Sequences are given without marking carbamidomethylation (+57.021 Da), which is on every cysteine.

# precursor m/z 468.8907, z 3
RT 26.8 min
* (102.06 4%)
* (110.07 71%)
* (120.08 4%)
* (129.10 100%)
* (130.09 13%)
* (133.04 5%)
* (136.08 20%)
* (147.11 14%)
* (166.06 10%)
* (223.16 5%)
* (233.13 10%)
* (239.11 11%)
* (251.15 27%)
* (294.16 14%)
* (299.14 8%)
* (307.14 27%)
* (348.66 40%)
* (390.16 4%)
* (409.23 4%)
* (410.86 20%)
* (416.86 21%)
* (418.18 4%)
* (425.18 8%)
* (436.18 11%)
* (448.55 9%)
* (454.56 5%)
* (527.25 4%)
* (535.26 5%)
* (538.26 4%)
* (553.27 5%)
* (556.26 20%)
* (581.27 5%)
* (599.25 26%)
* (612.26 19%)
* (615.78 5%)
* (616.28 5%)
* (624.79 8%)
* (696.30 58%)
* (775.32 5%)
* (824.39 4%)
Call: [+43.0058]-IHTGEKPYECK 65%; alternatively [+43.0058]-LHTGEKPYECK 35%
Leucine and isoleucine cannot be told apart here.
Annotation, taking the likeliest candidate: 102.06 imm(E) | 110.07 imm(H) | 129.10 a1+ | 130.09 y1-NH3+ | 133.04 imm(C(cam)) | 136.08 imm(Y) | 147.11 y1+ | 239.11 internal-HT | 294.16 b2+ | 307.14 y2+ | 348.66 y5++ | 390.16 internal-PYE | 416.86 y10+++ | 418.18 y3-H2O+ | 425.18 internal-HTGE | 553.27 a5+ | 556.26 y9++ | 581.27 b5+ | 599.25 y4+ | 615.78 y10-H2O++ | 616.28 y10-H2O++ M+1 | 624.79 y10++ | 696.30 y5+ | 824.39 y6+

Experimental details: The sample is from Homo sapiens. Experimental condition: strain: U2OS; extract: His10-SUMO-2 conjugate purification (denaturing). Proteins were cut into peptides with trypsin. The peptide ions were fragmented by HCD.